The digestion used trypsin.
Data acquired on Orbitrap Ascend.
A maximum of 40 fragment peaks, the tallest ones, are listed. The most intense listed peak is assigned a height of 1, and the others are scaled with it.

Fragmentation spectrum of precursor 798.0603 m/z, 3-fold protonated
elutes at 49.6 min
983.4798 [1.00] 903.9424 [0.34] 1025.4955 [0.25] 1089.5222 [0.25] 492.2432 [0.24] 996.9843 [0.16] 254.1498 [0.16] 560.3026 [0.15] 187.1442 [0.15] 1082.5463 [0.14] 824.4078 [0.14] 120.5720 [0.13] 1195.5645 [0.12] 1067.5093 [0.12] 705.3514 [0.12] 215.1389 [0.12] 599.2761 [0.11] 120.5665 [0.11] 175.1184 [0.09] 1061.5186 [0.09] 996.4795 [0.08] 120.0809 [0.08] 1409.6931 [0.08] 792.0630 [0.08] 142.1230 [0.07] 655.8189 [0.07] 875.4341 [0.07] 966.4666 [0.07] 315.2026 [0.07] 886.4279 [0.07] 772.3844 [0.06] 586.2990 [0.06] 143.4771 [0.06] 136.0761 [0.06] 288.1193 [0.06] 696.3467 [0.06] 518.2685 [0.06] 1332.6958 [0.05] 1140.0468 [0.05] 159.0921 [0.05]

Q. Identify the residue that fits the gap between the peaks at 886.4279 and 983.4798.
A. The match is proline (P): gap 97.0519, residue mass 97.0528.

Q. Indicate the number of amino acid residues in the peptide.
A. Its length is 24 residues.

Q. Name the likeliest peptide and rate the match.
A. LTGAGWGGC[Carbamidomethyl]TVHLVPGGPN[Deamidated]GNIEK 0.98

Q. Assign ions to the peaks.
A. y10 = 983.4798, y18^2 = 903.9424, y20^2 = 1025.4955, y22^2 = 1089.5222, y10^2 = 492.2432, y19^2 = 996.9843, b3-18 = 254.1498, y5 = 560.3026, a2 = 187.1442, y11 = 1082.5463, b14^2 = 705.3514, b2 = 215.1389, b12^2 = 599.2761, b14 = 1409.6931, prec-18^3 = 792.0630, b13^2 = 655.8189, y17^2 = 875.4341, y9 = 886.4279, y7 = 772.3844, b6 = 586.2990, b14-18^2 = 696.3467, y13 = 1332.6958, y23^2 = 1140.0468, imm(W) = 159.0921

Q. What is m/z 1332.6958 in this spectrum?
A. The peak at m/z 1332.6958 is assigned to y13, which represents the last 13 residues (HLVPGGPNGNIEK), charge 1+.